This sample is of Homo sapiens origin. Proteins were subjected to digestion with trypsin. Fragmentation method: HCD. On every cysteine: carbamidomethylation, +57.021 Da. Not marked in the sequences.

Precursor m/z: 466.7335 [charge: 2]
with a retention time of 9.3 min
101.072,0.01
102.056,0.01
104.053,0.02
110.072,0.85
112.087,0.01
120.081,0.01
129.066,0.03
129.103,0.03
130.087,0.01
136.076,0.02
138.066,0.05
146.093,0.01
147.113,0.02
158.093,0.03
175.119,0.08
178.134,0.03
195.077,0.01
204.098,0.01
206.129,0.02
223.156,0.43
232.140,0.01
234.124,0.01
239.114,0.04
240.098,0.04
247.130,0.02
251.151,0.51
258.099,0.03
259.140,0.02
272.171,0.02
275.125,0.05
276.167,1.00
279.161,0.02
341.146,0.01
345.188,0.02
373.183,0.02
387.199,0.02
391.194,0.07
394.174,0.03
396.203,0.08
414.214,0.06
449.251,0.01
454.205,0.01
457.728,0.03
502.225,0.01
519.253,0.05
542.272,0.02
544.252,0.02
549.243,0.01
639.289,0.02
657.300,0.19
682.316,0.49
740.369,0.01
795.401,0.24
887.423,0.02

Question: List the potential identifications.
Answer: {"HLYQN(deam)TR": "99%"}

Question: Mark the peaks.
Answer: 175.12: y(1); 276.17: y(2); 391.19: y(3); 519.25: y(4); 682.32: y(5); 795.40: y(6); 251.15: b(2); 414.21: b(3); 542.27: b(4); 657.30: b(5); 158.09: y(1)-NH3; 259.14: y(2)-NH3; 373.18: y(3)-H2O; 502.23: y(4)-NH3; 396.20: b(3)-H2O; 639.29: b(5)-H2O; 223.16: a(2); 457.73: prec-H2O^2; 101.07: imm. Q; 110.07: imm. H; 112.09: imm. R-NH3; 136.08: imm. Y

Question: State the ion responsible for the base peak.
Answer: The signal at m/z 276.167 corresponds to y(2), namely the last 2 residues (TR), charge 1+.